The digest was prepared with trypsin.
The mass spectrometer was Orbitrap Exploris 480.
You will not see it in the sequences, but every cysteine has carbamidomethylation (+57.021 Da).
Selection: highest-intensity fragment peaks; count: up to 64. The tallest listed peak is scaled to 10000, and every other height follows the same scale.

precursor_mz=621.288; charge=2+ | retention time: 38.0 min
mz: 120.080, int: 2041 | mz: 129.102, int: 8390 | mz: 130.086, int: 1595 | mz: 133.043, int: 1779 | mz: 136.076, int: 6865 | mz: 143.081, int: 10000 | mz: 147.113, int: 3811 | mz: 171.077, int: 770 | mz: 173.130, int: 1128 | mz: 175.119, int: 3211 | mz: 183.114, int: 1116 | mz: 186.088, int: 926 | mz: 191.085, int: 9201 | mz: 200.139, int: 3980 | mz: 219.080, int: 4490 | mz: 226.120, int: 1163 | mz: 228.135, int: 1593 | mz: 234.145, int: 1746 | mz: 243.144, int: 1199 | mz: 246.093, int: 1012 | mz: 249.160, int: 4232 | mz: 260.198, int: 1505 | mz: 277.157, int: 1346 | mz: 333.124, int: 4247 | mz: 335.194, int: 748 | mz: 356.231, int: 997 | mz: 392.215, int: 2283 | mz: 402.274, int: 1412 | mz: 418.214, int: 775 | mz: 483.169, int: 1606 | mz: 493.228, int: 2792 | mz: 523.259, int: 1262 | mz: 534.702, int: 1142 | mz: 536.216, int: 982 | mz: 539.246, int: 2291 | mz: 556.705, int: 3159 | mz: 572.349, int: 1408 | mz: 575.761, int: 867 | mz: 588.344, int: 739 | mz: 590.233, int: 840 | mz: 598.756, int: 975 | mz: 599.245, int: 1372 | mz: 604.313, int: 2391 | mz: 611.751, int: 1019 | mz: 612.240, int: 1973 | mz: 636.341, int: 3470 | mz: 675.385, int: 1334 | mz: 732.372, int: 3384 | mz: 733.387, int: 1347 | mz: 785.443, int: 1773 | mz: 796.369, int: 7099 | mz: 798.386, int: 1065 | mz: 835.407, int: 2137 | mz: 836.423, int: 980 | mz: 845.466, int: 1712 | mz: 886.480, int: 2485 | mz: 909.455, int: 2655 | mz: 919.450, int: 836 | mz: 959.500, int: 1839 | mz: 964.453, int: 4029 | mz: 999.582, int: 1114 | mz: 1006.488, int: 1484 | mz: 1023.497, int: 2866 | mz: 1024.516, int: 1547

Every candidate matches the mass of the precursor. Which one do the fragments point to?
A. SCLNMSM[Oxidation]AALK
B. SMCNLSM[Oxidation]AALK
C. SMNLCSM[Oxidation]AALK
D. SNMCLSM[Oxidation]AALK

Final answer: C, SMNLCSM[Oxidation]AALK. The matched b and y ions number 4 for A, 6 for B, 9 for C and 6 for D.

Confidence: 99%
Peak identities: {"y1-H2O": 129.102, "y1-NH3": 130.086, "imm C(cam)": 133.043, "y1": 147.113, "a2": 191.085, "b2": 219.080, "y2": 260.198, "b3": 333.124, "y4": 402.274, "y6": 636.341, "y7-CH4SO": 732.372, "y7": 796.369, "y8": 909.455, "y9-CH4SO": 959.500, "y9-NH3": 1006.488, "y9": 1023.497}